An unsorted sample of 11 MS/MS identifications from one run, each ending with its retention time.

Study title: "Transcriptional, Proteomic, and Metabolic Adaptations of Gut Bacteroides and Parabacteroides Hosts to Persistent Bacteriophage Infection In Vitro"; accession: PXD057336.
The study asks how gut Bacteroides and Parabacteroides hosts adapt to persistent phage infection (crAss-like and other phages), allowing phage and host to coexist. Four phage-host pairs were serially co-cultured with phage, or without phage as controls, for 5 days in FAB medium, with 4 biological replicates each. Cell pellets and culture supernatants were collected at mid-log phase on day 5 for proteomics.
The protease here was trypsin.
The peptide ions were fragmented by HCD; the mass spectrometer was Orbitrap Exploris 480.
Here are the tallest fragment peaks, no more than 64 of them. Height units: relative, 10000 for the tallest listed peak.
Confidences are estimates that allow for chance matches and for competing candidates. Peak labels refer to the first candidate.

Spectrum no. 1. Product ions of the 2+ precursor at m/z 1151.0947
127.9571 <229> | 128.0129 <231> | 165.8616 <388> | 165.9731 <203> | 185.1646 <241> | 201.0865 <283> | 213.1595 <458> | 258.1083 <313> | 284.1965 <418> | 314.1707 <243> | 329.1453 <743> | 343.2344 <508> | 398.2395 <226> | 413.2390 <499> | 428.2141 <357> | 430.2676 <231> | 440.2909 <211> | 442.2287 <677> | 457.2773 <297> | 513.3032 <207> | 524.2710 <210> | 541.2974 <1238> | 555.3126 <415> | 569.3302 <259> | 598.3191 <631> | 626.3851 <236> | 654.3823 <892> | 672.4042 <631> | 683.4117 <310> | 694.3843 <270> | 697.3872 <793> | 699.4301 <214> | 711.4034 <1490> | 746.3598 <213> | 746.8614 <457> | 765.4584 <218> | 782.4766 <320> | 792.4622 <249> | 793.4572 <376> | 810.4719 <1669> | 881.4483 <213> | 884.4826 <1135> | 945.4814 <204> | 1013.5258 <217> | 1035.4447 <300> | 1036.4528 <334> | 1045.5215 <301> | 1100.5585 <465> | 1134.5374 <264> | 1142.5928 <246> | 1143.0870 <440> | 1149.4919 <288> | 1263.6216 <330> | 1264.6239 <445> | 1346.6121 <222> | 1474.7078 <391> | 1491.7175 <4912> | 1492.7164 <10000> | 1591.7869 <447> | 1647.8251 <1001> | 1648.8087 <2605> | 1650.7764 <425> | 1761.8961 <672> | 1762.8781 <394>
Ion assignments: {"y(3) +PVK": 343.2344, "y(4) +N": 457.2773, "y(6) +SK": 672.4042, "y(8) +PD": 884.4826, "y(9) +E": 1013.5258, "y(10) +S": 1100.5585, "y(11) +Y": 1263.6216, "y(13) +PM": 1491.7175, "y(13)++": 746.3598, "b(2) +VL": 213.1595, "b(3) +A": 284.1965, "b(4) +E": 413.2390, "b(5) +Q": 541.2974, "b(6) +I": 654.3823, "b(7) +G": 711.4034, "b(8) +V": 810.4719, "b(5)-NH3": 524.2710, "b(8)-H2O": 792.4622, "a(2)": 185.1646, "a(5)": 513.3032, "a(6)": 626.3851, "a(7)": 683.4117, "a(8)": 782.4766, "internal AE": 201.0865, "internal EQ": 258.1083, "internal LAE": 314.1707, "internal AEQ": 329.1453, "internal QIGV": 398.2395, "internal EQIG": 428.2141, "internal LAEQ": 442.2287, "y(11) M+1": 1264.6239}
Candidate: VLAEQIGVPMYSEPDSKNPVK
Probability correct: 99%
Recorded at 69.8 min

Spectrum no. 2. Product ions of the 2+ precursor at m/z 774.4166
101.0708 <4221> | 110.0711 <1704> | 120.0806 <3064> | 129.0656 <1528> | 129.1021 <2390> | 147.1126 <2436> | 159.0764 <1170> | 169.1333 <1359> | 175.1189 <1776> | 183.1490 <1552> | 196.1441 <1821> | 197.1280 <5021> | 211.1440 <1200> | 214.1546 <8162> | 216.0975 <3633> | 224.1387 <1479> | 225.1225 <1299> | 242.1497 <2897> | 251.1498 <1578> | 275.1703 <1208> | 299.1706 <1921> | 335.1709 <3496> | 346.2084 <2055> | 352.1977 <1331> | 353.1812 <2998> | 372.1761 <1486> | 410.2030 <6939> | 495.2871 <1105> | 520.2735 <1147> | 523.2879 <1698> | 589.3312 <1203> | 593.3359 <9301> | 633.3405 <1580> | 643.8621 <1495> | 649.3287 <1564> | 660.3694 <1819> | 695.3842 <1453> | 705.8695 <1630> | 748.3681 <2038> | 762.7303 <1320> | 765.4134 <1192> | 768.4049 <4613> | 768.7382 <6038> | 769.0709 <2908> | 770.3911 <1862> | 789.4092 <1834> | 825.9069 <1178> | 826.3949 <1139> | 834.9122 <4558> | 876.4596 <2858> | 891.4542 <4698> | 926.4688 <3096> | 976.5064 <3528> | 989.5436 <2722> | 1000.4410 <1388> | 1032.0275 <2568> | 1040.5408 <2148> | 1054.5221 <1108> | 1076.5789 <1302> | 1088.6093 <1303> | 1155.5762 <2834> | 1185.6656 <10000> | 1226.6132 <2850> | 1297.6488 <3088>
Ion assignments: {"y(1) +R": 175.1189, "y(5)": 633.3405, "y(6) +D": 748.3681, "y(7) +K": 876.4596, "y(8) +I": 989.5436, "y(9) +V": 1088.6093, "y(10) +P": 1185.6656, "y(10)++": 593.3359, "y(12)++ +GF": 695.3842, "b(2) +SA": 159.0764, "b(3) +G": 216.0975, "parent-H2O++": 765.4134, "immonium F": 120.0806}
Candidate: SAGFPVIKDLMVDR
Probability correct: 99%
Further peaks fit a co-eluting peptide: QIQGLIEELAATQHEAGSVAQK, charge 3, m/z 774.41; its peaks: y(1) 147.1126, b(2) 242.1497, y(2) 275.1703, y(3) 346.2084, y(6) 589.3312, y(7) 660.3694, y(8) 789.4092, y(9) 926.4688, y(10) 1054.5221, y(11) 1155.5762, y(12) 1226.6132, y(13) 1297.6488
Recorded at 86.7 min

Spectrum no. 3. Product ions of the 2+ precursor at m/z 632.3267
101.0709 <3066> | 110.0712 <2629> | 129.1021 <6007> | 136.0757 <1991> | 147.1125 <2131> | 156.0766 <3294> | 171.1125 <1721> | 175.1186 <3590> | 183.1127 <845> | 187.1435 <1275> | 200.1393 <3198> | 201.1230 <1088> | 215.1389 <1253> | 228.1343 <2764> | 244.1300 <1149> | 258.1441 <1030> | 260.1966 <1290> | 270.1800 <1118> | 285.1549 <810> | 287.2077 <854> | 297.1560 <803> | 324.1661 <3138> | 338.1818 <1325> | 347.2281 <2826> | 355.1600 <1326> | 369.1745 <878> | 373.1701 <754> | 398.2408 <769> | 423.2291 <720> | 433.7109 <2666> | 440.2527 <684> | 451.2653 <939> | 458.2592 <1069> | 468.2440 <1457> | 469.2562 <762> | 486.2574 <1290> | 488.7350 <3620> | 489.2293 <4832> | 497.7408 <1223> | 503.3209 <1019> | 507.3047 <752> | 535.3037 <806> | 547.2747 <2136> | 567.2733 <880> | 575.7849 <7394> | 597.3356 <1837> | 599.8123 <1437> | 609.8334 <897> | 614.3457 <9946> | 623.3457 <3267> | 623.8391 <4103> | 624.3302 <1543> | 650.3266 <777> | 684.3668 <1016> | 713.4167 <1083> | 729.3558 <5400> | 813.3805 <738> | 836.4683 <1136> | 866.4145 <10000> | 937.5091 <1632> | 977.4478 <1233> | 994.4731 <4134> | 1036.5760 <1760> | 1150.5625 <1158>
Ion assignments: {"y(1) +R": 175.1186, "y(2) +Y": 338.1818, "y(3) +I": 451.2653, "y(5) +DY": 729.3558, "y(6) +H": 866.4145, "y(6)++": 433.7109, "y(7) +Q": 994.4731, "y(7)++": 497.7408, "y(8)++ +V": 547.2747, "y(9) +G": 1150.5625, "y(9)++": 575.7849, "b(2) +IG": 171.1125, "b(3) +V": 270.1800, "b(4) +Q": 398.2408, "b(5) +H": 535.3037, "b(6) +D": 650.3266, "b(7) +Y": 813.3805, "y(7)-NH3": 977.4478, "y(7)-H2O++": 488.7350, "y(7)-NH3++": 489.2293, "y(9)-NH3++": 567.2733, "a(5)": 507.3047, "internal VQ-CO": 200.1393, "internal VQ": 228.1343, "internal GVQ": 285.1549, "immonium Q": 101.0709, "immonium H": 110.0712, "immonium Y": 136.0757}
Candidate: IGVQHDYIYR
Probability correct: 99%
Recorded at 47.2 min

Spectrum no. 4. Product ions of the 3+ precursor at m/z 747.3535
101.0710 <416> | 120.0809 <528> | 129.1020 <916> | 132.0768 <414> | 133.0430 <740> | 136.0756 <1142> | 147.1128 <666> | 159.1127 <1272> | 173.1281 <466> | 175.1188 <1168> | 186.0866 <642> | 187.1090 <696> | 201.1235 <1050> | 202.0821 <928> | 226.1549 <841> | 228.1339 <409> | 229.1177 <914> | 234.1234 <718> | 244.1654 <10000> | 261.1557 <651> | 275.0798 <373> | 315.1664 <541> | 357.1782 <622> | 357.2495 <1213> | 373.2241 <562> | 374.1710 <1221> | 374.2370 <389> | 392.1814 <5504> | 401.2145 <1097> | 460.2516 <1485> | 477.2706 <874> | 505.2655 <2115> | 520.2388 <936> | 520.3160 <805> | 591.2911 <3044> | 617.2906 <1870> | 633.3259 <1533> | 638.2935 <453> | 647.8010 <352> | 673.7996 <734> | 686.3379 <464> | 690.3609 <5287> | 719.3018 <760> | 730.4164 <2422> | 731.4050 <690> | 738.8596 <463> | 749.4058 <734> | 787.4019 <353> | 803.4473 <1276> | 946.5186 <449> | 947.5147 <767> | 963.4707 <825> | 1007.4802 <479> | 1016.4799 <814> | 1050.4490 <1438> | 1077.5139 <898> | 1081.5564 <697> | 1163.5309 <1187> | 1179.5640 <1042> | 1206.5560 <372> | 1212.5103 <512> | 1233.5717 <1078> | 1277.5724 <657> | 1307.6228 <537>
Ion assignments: {"y(1) +R": 175.1188, "y(3) +PT": 373.2241, "y(4) +S": 460.2516, "y(5) +M": 591.2911, "y(6) +V": 690.3609, "y(7) +I": 803.4473, "y(8) +C[Carbamidomethyl]": 963.4707, "y(9) +N": 1077.5139, "b(2) +LS": 201.1235, "b(6)": 638.2935, "b(10)": 1050.4490, "b(11) +I": 1163.5309, "b(12) +N": 1277.5724, "b(13)++ +C[Carbamidomethyl]": 719.3018, "a(2)": 173.1281, "immonium C(cam)": 133.0430}
Candidate: LSEGNHPEDAINC[Carbamidomethyl]IVMSPTR
Probability correct: 99%
Recorded at 68.2 min

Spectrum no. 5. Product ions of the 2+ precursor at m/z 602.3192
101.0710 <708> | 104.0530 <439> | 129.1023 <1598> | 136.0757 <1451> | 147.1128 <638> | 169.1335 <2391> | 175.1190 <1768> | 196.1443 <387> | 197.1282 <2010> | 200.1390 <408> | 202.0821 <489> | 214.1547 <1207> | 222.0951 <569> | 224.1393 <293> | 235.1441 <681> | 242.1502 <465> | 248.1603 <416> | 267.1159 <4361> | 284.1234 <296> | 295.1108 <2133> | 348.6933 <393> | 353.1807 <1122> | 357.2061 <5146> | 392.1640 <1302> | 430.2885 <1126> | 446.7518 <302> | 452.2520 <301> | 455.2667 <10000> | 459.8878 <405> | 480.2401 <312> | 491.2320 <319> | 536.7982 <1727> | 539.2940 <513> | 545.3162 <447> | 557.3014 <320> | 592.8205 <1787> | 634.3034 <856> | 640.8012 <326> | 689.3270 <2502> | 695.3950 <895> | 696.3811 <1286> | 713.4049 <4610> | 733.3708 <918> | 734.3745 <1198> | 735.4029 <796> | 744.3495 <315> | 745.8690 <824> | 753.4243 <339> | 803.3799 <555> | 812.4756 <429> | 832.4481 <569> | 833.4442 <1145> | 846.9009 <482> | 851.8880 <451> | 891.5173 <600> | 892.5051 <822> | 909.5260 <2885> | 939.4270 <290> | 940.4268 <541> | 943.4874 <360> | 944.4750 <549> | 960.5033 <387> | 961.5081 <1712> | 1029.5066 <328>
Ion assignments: {"y(1) +R": 175.1190, "y(3) +VR": 430.2885, "y(4) +D": 545.3162, "y(6) +PA": 713.4049, "y(6)++": 357.2061, "y(7) +V": 812.4756, "y(8) +P": 909.5260, "y(8)++": 455.2667, "y(9)++ +Y": 536.7982, "b(2) +MY": 295.1108, "b(3) +P": 392.1640, "b(4) +V": 491.2320, "y(6)-H2O": 695.3950, "y(6)-NH3": 696.3811, "y(6)-NH3++": 348.6933, "y(8)-H2O": 891.5173, "y(8)-NH3": 892.5051, "y(8)-NH3++": 446.7518, "a(2)": 267.1159, "internal PV-CO": 169.1335, "internal PV": 197.1282, "internal PAD": 284.1234, "internal PADVR": 539.2940, "immonium M": 104.0530, "immonium Y": 136.0757}
Candidate: MYPVPADVRR
Probability correct: 99%
Recorded at 47.5 min

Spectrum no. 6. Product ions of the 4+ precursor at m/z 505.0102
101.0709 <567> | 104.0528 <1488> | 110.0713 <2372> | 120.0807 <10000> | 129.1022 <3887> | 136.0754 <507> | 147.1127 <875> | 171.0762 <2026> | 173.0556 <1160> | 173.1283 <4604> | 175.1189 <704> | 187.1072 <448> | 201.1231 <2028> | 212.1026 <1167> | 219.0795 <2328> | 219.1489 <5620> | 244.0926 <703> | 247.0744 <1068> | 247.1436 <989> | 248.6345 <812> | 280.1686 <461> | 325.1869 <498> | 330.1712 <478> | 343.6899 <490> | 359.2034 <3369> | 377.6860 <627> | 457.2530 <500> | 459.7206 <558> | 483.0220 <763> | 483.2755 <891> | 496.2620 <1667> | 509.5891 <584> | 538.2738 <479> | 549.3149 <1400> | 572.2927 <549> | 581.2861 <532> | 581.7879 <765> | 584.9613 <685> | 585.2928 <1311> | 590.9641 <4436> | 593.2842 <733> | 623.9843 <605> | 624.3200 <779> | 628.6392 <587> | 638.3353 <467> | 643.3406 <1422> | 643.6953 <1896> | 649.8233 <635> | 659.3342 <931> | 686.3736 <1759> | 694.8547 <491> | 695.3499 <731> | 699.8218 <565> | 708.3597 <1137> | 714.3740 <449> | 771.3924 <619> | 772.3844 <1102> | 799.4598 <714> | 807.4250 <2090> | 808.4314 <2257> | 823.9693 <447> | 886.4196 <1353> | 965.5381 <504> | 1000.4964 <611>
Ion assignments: {"y(1) +R": 175.1189, "y(3) +PS": 359.2034, "y(4) +H": 496.2620, "y(4)++": 248.6345, "y(6) +QF": 771.3924, "y(7) +D": 886.4196, "y(10)++ +DAI": 593.2842, "y(11)++ +L": 649.8233, "y(14)+++ +GEK": 538.2738, "y(16)+++ +GT": 590.9641, "y(17)+++ +V": 623.9843, "b(2) +FV": 247.1436, "y(6)-NH3++": 377.6860, "a(2)": 219.1489, "internal DQ": 244.0926, "immonium Q": 101.0709, "immonium H": 110.0713, "immonium F": 120.0807, "y(17)+++ M+1": 624.3200}
Candidate: FVGTGEKLDAIDQFHPSR
Probability correct: 99%
Recorded at 61.6 min

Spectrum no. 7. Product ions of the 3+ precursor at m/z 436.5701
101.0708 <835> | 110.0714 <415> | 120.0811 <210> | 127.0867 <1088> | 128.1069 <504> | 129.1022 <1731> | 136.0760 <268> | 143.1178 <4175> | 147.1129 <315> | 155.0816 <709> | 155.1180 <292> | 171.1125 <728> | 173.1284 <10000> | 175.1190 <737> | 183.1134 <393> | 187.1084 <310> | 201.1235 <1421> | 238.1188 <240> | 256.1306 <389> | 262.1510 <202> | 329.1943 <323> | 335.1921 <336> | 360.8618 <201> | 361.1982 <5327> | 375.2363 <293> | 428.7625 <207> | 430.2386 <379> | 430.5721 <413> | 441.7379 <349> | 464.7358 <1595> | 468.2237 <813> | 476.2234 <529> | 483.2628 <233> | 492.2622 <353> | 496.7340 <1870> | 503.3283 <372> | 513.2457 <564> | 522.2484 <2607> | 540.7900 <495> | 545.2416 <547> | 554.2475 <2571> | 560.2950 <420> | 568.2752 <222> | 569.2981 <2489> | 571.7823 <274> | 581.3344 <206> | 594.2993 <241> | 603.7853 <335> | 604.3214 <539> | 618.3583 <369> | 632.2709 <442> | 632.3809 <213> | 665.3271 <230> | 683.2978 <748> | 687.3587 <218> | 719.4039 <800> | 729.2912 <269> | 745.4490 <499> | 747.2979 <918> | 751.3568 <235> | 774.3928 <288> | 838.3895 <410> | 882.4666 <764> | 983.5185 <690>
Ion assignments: {"y(1) +R": 175.1190, "y(2) +S": 262.1510, "y(3) +I": 375.2363, "y(4) +K": 503.3283, "y(5) +D": 618.3583, "y(6) +T": 719.4039, "y(7) +Y": 882.4666, "y(7)++": 441.7379, "y(8) +T": 983.5185, "y(8)++": 492.2622, "y(9)++ +P": 540.7900, "y(9)+++": 360.8618, "y(10)++ +G": 569.2981, "b(2) +GI": 171.1125, "y(10)-H2O++": 560.2950, "a(2)": 143.1178, "parent-H2O+++": 430.5721, "internal GPT-H2O": 238.1188, "internal GPT": 256.1306, "immonium Y": 136.0760}
Candidate: GIGPTYTDKISR
Probability correct: 99%
Recorded at 45.1 min

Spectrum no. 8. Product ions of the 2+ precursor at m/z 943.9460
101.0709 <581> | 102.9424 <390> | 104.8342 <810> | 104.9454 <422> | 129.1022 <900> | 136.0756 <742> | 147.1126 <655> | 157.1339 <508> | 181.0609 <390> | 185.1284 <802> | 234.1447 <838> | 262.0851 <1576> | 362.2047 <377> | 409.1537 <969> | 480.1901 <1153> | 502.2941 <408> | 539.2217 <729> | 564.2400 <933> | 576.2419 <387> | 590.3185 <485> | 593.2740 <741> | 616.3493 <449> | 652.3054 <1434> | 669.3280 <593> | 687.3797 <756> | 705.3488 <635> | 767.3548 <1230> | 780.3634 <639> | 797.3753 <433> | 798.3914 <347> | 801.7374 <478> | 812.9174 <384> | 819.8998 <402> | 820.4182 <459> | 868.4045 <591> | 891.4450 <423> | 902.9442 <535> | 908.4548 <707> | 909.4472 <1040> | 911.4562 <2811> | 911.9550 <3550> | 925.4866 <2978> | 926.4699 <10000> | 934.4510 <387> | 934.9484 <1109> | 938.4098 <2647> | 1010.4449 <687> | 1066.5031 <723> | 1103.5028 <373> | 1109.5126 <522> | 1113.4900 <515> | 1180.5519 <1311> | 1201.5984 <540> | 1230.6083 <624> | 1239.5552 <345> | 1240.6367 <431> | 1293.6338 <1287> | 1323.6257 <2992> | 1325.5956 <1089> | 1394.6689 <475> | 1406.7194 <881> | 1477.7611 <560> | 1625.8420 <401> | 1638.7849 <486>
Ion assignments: {"y(1) +K": 147.1126, "y(2) +S": 234.1447, "y(8)": 938.4098, "y(9) +K": 1066.5031, "b(2) +NM[Oxidation]": 262.0851, "b(3) +F": 409.1537, "b(4) +A": 480.1901, "b(5) +L": 593.2740, "y(1)-H2O": 129.1022, "b(5)-NH3": 576.2419, "immonium Y": 136.0756}
Candidate: NM[Oxidation]FALLDKPGYEEESK
Probability correct: 99%
Recorded at 62.4 min

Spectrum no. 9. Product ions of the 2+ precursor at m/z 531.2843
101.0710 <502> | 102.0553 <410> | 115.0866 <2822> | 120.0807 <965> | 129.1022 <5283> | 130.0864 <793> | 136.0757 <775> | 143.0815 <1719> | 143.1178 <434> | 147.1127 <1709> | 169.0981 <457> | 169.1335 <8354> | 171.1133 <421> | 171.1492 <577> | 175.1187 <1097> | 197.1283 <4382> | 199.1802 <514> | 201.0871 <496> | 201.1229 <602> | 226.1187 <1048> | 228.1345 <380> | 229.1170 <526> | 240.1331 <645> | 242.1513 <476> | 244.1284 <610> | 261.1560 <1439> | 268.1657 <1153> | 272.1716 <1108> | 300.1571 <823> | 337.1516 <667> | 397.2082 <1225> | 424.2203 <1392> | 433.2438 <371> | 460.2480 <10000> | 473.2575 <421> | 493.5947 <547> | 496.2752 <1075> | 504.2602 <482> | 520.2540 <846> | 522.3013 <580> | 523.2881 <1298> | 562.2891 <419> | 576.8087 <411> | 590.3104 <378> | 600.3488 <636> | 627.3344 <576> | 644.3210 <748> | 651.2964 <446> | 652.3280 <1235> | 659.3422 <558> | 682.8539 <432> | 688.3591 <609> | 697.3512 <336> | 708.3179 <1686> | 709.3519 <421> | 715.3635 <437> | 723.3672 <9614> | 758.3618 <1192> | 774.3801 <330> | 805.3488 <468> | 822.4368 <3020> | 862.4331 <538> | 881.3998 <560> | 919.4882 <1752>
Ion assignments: {"y(1) +K": 147.1127, "y(2) +N": 261.1560, "y(3) +Y": 424.2203, "y(4) +V": 523.2881, "y(5) +E": 652.3280, "y(6) +A": 723.3672, "y(7) +V": 822.4368, "y(8) +P": 919.4882, "y(8)++": 460.2480, "b(2) +AA": 143.0815, "b(3) +P": 240.1331, "y(1)-H2O": 129.1022, "y(1)-NH3": 130.0864, "y(2)-NH3": 244.1284, "a(2)": 115.0866, "internal VA-CO": 143.1178, "internal AP": 169.0981, "internal PV-CO": 169.1335, "internal VA": 171.1133, "internal PV": 197.1283, "internal AE": 201.0871, "internal EV-CO": 201.1229, "internal EV": 229.1170, "internal APV": 268.1657, "internal VAE": 300.1571, "internal PVAE": 397.2082, "internal PVAEV": 496.2752, "internal PVAEVY": 659.3422, "immonium E": 102.0553, "immonium Y": 136.0757}
Candidate: AAPVAEVYNK
Probability correct: 99%
Further peaks fit a co-eluting peptide: AGLNGM[Oxidation]TMPR, charge 2, m/z 532.25; its peaks: y(1) 175.1187, b(3) 242.1513, y(2) 272.1716, y(4) 504.2602, y(5) 651.2964, y(6) 708.3179
Recorded at 43.6 min

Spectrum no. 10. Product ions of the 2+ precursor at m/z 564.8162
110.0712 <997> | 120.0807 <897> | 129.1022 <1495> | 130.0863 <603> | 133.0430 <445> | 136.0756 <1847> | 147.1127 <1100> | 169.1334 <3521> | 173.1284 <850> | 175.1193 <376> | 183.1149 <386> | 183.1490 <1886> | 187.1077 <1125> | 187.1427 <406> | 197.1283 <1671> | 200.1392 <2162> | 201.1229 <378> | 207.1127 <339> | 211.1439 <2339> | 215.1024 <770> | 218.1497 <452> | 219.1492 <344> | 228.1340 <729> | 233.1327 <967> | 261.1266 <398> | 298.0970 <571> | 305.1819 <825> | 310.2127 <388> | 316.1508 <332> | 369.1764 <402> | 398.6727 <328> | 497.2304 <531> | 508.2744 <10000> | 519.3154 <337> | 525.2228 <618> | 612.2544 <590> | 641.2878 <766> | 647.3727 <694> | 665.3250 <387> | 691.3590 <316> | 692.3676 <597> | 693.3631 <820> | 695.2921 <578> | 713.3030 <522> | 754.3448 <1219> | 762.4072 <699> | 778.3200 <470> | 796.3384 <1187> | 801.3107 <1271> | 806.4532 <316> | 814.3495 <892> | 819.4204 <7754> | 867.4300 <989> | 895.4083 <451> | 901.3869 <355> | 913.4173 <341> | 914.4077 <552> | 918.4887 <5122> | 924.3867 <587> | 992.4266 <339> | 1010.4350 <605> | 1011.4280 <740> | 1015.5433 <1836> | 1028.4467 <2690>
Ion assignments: {"y(1) +K": 147.1127, "y(2) +A": 218.1497, "y(3) +S": 305.1819, "y(5) +TL": 519.3154, "y(6) +Q": 647.3727, "y(8) +GD": 819.4204, "y(9) +V": 918.4887, "y(10) +P": 1015.5433, "y(10)++": 508.2744, "b(2) +LP": 211.1439, "b(3) +V": 310.2127, "y(1)-H2O": 129.1022, "y(1)-NH3": 130.0863, "y(2)-H2O": 200.1392, "y(2)-NH3": 201.1229, "b(7)-H2O": 693.3631, "a(2)": 183.1490, "internal PV-CO": 169.1334, "internal PV": 197.1283, "internal PVGD": 369.1764}
Candidate: LPVGDQTLSAK
Probability correct: 99%
Recorded at 49.9 min

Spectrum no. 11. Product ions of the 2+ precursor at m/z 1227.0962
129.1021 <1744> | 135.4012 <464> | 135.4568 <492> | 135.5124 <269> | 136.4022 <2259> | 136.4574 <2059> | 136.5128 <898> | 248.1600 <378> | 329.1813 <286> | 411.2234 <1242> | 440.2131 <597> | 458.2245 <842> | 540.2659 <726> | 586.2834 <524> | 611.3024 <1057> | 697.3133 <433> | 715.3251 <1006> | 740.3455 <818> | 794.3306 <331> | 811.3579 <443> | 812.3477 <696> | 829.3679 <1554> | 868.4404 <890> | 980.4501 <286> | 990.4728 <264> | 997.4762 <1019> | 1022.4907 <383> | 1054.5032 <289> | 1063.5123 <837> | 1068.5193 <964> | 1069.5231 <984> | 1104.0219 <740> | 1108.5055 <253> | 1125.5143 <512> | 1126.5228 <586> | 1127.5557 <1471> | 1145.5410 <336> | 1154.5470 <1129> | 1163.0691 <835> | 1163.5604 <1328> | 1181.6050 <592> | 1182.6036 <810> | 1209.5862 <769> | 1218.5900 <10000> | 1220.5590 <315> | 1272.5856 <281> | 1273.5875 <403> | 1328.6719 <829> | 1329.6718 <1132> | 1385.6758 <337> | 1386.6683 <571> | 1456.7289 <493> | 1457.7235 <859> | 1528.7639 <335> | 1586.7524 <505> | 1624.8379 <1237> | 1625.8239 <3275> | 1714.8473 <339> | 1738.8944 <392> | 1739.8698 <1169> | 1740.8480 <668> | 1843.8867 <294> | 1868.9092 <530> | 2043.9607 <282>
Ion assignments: {"y(2) +TK": 248.1600, "y(3) +Y": 411.2234, "y(4) +E": 540.2659, "y(5) +A": 611.3024, "y(6) +E": 740.3455, "y(7) +K": 868.4404, "y(9) +AE": 1068.5193, "y(10) +L": 1181.6050, "y(11) +F": 1328.6719, "b(3) +EAK": 329.1813, "b(4) +E": 458.2245, "b(5) +Q": 586.2834, "b(6) +E": 715.3251, "b(7) +N": 829.3679, "b(10) +PAQ": 1125.5143, "b(11) +F": 1272.5856, "b(12) +L": 1385.6758, "y(1)-H2O": 129.1021, "y(18)-NH3++": 1054.5032, "b(4)-H2O": 440.2131, "b(6)-H2O": 697.3133, "b(7)-H2O": 811.3579, "b(7)-NH3": 812.3477, "parent-NH3++": 1218.5900, "y(9) M+1": 1069.5231, "b(10) M+1": 1126.5228, "y(10) M+1": 1182.6036, "b(11) M+1": 1273.5875, "y(11) M+1": 1329.6718}
Candidate: EAKEQENPAQFLAEKEAEYTK
Probability correct: 99%
Recorded at 65.1 min